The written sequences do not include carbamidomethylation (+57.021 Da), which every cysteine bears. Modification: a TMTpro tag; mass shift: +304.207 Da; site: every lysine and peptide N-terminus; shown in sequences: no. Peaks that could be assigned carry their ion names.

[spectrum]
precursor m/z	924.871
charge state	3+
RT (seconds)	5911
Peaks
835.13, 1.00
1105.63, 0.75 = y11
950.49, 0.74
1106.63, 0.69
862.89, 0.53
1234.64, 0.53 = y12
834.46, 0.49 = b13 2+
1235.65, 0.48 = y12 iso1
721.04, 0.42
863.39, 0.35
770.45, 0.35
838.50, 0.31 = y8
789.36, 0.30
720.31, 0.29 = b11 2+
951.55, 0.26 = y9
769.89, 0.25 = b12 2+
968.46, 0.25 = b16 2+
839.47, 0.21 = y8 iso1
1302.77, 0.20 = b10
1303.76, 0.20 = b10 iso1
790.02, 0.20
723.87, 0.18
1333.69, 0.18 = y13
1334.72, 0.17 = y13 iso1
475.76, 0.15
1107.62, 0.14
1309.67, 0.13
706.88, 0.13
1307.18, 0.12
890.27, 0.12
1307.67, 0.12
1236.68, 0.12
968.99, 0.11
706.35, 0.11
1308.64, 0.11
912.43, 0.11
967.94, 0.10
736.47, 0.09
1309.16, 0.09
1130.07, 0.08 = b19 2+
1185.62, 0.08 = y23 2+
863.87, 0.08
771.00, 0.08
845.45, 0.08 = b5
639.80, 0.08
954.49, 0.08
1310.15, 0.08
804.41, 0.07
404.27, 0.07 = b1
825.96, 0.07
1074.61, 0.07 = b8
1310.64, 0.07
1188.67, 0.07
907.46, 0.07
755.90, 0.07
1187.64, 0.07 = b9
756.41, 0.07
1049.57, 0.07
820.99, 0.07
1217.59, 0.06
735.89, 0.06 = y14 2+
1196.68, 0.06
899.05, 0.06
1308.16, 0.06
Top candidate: VVQTLTAGIDHVEPGIPLLSPGVR (90%)
PTMs: only the fixed ones | Chemical formula: C119[13C]7H211N31[15N]2O36 | Matched intensity: 40% | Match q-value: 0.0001 | Protein match: D-3-phosphoglycerate dehydrogenase (KY5_5669, A0A291QGP0) | Residues: 69-92 | Stretches of unproven order: V2-L5, T6-G8, P14-G15, P17-L19, S20-R24

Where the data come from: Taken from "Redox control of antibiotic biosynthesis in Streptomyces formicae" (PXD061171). Source species: Streptomyces formicae. Conditions of this sample: material: whole-cell biomass; medium: SFM agar; time: 5 days growth. Cleaved with trypsin. Acquisition: CID on Orbitrap Eclipse. MS2 resolution: low (0.5 m/z tolerance).